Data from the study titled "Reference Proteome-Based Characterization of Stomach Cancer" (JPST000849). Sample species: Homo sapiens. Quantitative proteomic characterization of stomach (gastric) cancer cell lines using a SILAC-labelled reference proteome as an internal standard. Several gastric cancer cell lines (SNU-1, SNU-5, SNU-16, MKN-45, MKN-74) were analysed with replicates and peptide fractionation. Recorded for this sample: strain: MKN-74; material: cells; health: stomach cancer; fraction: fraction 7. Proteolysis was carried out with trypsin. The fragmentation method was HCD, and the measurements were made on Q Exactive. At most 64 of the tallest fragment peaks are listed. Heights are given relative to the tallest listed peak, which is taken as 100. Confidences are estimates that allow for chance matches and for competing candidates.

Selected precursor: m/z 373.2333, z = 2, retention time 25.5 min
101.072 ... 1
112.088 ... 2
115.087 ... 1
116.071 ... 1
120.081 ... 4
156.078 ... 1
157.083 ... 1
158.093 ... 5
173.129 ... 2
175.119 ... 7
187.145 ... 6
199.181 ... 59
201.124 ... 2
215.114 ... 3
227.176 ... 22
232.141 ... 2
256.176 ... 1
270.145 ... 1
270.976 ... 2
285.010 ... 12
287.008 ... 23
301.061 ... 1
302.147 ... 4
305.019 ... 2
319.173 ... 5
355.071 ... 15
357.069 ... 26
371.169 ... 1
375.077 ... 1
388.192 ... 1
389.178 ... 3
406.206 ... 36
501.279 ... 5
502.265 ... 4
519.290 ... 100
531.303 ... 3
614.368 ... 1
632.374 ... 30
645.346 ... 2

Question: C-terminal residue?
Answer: Arginine (R).

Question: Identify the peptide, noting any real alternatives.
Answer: ILLSSGR
Chance of being right: 0.95

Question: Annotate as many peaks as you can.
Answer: 112.088 = imm. R-NH3 | 158.093 = y1-NH3 | 173.129 = LS-CO internal | 175.119 = y1 | 199.181 = a2 | 201.124 = LS internal | 215.114 = y2-NH3 | 227.176 = b2 | 232.141 = y2 | 302.147 = y3-NH3 | 319.173 = y3 | 388.192 = y4-H2O | 389.178 = y4-NH3 | 406.206 = y4 | 501.279 = y5-H2O | 502.265 = y5-NH3 | 519.290 = y5 | 614.368 = y6-H2O | 632.374 = y6

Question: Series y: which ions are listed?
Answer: y1, y2, y3, y4, y5 and y6.

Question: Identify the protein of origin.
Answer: T-complex protein 1 subunit beta (CCT2, P78371), residues 51 to 57 (other genes whose proteins hold it: 1).